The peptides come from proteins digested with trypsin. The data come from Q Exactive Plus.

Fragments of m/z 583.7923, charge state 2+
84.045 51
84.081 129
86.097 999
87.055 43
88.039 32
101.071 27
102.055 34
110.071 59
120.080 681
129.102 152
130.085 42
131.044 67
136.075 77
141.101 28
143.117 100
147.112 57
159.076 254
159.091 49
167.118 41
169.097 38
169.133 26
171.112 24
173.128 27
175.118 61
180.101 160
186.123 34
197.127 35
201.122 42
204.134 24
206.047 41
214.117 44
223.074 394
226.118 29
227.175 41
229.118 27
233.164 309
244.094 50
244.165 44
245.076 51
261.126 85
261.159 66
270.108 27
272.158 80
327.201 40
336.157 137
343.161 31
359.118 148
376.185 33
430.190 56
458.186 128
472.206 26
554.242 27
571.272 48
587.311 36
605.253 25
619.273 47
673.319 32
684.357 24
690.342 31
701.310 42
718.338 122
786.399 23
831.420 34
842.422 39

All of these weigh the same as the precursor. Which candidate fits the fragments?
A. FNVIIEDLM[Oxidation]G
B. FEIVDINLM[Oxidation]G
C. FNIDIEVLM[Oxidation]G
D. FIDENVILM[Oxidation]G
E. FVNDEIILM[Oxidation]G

FIDENVILM[Oxidation]G, listed as D. How many b and y ions does each candidate match? 3 for A, 3 for B, 3 for C, 7 for D and 5 for E.

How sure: firm, 99%
Interpreted peaks: 84.045 imm E-H2O, 86.097 imm L/I, 87.055 imm N, 88.039 imm D, 102.055 imm E, 120.080 imm F, 159.076 y2-CH4SO, 186.123 int NV-CO, 201.122 int ID-CO, 214.117 int NV, 223.074 y2, 227.175 int IL, 229.118 int ID, 233.164 a2, 244.094 int EN, 245.076 int DE, 261.126 int LM[Oxidation], 261.159 b2, 272.158 y3-CH4SO, 327.201 int NVI, 336.157 y3, 343.161 int ENV, 359.118 int DEN, 376.185 b3, 458.186 int DENV, 619.273 b5, 690.342 a6, 701.310 b6-NH3, 718.338 b6, 831.420 b7, 842.422 y8-CH4SO